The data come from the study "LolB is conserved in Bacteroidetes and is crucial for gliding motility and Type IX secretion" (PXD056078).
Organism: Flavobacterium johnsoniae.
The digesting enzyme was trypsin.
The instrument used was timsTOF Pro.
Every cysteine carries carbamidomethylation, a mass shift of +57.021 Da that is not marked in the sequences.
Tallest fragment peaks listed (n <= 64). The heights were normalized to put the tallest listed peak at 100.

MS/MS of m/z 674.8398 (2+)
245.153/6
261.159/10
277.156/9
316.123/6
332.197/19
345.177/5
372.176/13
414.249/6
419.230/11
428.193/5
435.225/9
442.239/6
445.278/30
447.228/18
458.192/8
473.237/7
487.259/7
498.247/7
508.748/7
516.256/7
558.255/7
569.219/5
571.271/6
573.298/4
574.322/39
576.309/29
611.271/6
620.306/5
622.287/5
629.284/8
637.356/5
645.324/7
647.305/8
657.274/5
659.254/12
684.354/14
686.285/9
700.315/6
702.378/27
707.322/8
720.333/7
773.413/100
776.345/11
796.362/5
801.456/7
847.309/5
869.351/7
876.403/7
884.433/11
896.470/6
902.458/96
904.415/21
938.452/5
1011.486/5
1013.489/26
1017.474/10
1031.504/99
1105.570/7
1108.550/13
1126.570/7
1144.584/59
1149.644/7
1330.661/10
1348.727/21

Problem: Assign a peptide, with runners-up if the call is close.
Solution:
1. GFLEEAQEIANK	99%

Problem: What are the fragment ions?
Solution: y2 = 261.159 | y3 = 332.197 | y4 = 445.278 | y5 = 574.322 | y6 = 702.378 | y7 = 773.413 | y8 = 902.458 | y9 = 1031.504 | y9++ = 516.256 | y10 = 1144.584 | b4 = 447.228 | b6 = 647.305 | b8 = 904.415 | b9 = 1017.474 | y8-H2O = 884.433 | y9-H2O = 1013.489 | y10-H2O = 1126.570 | b5-H2O = 558.255 | b6-H2O = 629.284 | a4 = 419.230 | int LEE = 372.176 | int EEAQ = 458.192

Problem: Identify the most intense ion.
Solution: m/z 773.413: y7, the last 7 residues (AQEIANK), charge 1+.

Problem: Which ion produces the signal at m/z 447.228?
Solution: What appears at m/z 447.228 is b4, namely the first 4 residues (GFLE), charge 1+.

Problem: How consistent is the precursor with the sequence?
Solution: m/z (calc) = 674.8408; error = -1.5 ppm.

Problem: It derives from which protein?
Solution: FAD-binding oxidoreductase (SAMN05444388_102371, A0A1M5J458), residues 780 to 791 (not unique: other genes encoding it, 2).